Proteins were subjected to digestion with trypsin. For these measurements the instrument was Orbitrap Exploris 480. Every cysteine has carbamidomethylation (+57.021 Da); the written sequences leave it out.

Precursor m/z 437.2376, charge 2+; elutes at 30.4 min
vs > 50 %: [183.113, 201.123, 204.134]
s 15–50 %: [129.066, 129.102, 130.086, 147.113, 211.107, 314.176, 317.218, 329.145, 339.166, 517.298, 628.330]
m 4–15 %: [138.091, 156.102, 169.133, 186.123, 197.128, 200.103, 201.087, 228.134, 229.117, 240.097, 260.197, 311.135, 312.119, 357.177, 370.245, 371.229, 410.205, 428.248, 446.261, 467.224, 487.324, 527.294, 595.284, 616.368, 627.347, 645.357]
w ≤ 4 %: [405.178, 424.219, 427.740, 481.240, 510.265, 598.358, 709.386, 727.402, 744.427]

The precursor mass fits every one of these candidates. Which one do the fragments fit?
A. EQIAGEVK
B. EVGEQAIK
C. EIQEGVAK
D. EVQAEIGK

The peptide is EVQAEIGK (D). A count of matched b and y ions gives 3 for A, 5 for B, 3 for C and 9 for D.

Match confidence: very high
Peak labels:
129.102 → y1-H2O
130.086 → y1-NH3
147.113 → y1
186.123 → y2-H2O
200.103 → internal QA
201.087 → internal AE
201.123 → a2
204.134 → y2
211.107 → b2-H2O
228.134 → internal VQ
229.117 → b2
311.135 → internal QAE-H2O
314.176 → y6-H2O²⁺
317.218 → y3
329.145 → internal QAE
339.166 → b3-H2O
357.177 → b3
410.205 → b4-H2O
428.248 → y4-H2O
446.261 → y4
517.298 → y5
627.347 → y6-H2O
628.330 → y6-NH3
645.357 → y6
727.402 → y7-NH3
744.427 → y7